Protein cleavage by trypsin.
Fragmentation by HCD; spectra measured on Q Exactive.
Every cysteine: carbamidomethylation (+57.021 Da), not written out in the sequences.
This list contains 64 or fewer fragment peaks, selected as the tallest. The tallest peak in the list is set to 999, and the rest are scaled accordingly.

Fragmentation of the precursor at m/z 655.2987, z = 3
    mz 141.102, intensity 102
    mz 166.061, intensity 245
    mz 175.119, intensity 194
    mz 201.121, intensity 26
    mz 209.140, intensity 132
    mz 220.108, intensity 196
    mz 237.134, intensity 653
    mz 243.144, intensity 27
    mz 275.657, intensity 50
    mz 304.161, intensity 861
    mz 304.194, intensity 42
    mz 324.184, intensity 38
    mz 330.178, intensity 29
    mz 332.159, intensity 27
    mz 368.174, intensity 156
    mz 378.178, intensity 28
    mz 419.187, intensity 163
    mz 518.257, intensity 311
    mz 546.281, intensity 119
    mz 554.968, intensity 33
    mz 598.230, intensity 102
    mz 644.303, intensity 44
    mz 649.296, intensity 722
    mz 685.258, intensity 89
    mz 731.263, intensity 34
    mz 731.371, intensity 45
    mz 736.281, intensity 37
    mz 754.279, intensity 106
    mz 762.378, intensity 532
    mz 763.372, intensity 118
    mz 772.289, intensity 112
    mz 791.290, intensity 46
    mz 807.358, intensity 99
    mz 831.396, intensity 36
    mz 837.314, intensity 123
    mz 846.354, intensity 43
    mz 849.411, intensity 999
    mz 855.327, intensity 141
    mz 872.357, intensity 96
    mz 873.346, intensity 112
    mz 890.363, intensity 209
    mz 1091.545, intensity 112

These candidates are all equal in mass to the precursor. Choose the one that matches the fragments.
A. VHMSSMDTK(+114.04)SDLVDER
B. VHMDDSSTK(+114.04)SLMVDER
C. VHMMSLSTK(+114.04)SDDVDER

B, sequence VHMDDSSTK(+114.04)SLMVDER.

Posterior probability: 0.99
Fragment annotation: 175.119 (y1); 201.121 (int(SL)); 209.140 (a2); 237.134 (b2); 304.161 (y2); 330.178 (int(K(+114.04)S)); 368.174 (b3); 419.187 (y3); 518.257 (y4); 546.281 (y8++); 598.230 (b5); 649.296 (y5); 685.258 (b6); 754.279 (b7-H2O); 762.378 (y6); 772.289 (b7); 831.396 (y7-H2O); 849.411 (y7); 855.327 (b8-H2O); 873.346 (b8); 1091.545 (y8)